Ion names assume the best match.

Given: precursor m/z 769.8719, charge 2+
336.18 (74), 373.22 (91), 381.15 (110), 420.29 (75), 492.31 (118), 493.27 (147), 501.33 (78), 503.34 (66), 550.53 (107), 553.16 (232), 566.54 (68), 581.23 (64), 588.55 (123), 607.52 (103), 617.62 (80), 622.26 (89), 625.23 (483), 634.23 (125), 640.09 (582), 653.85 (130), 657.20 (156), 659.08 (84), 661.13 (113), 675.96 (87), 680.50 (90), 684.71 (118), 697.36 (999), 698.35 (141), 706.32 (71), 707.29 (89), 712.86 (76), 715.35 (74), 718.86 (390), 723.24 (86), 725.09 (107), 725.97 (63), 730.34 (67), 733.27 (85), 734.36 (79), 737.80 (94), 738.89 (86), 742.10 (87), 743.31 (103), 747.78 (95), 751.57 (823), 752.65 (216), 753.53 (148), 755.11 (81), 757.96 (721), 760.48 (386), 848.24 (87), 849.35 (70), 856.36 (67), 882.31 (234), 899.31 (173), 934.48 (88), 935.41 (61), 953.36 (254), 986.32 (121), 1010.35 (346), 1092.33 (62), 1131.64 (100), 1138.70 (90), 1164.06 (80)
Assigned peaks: 553.16: y4, 640.09: y5 +S, 882.31: y7 +EL, 953.36: y8 +A, 1010.35: y9 +G, 634.23: y11^2+ +EQ, 684.71: y12^2+ +T, 657.20: b7, 899.31: b9 +EL, 986.32: b10 +S, 625.23: y11-18^2+, 760.48: precursor-18^2+
Hits:
#1 AVTEQGAELSNEER[Label:13C(6)] [very strong]
Elemental formula: C55[13C]6H101N19O27
Precursor error: -1.5 ppm
Protein match: 14-3-3 protein theta (Ywhaq, P68254)
Position in protein: 28-41
Neutral mass: 1537.729 Da

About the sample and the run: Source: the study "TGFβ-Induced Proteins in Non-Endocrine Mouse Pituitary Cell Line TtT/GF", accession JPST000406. The sample is from Mus musculus. Recorded for this sample: strain: TtT/GF; material: cultured cells; silac mix: vehicle (light) and TGFβ (heavy); fraction: fraction 3. The digestion used trypsin. Analysis was carried out on LTQ Orbitrap. The fragment scans are low resolution (about ±0.5 m/z).